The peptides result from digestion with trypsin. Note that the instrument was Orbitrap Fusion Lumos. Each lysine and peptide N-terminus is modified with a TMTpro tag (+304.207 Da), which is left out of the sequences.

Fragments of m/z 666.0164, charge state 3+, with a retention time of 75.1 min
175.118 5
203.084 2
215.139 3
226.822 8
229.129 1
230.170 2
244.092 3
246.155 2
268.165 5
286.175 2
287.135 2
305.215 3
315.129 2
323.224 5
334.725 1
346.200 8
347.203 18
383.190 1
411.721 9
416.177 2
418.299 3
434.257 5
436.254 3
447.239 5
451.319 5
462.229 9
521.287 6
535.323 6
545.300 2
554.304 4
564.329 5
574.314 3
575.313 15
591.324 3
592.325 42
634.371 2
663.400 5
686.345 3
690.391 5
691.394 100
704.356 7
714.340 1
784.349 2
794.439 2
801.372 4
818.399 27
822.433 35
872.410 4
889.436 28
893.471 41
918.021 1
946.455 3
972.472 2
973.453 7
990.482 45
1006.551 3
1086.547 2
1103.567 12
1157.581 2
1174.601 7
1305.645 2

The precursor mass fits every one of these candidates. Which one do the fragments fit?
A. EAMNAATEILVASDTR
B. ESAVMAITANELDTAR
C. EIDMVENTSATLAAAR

Choose B, ESAVMAITANELDTAR. Matched ions (b and y): 2 for A, 19 for B and 3 for C.

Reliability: high, 99%
Peak identities: y1 = 175.12 | y2 = 246.16 | y3 = 347.20 | y4 = 462.23 | y5 = 575.31 | y6 = 704.36 | y7 = 818.40 | y8 = 889.44 | y9 = 990.48 | y10 = 1103.57 | y11 = 1174.60 | y12 = 1305.65 | b1 = 434.26 | b2 = 521.29 | b3 = 592.33 | b4 = 691.39 | b5 = 822.43 | b6 = 893.47 | b7 = 1006.55 | y2-NH3 = 229.13 | y6-H2O = 686.35 | y7-NH3 = 801.37 | y8-NH3 = 872.41 | y9-H2O = 972.47 | y9-NH3 = 973.45 | y10-NH3 = 1086.55 | y11-NH3 = 1157.58 | b3-H2O = 574.31 | a3 = 564.33 | a4 = 663.40 | a5 = 794.44 | internal MA = 203.08 | internal IT = 215.14 | internal NE = 244.09 | internal AIT-H2O = 268.17 | internal AIT = 286.18 | internal TAN = 287.14 | internal ANE = 315.13 | internal TANE = 416.18 | cleaved tag = 305.22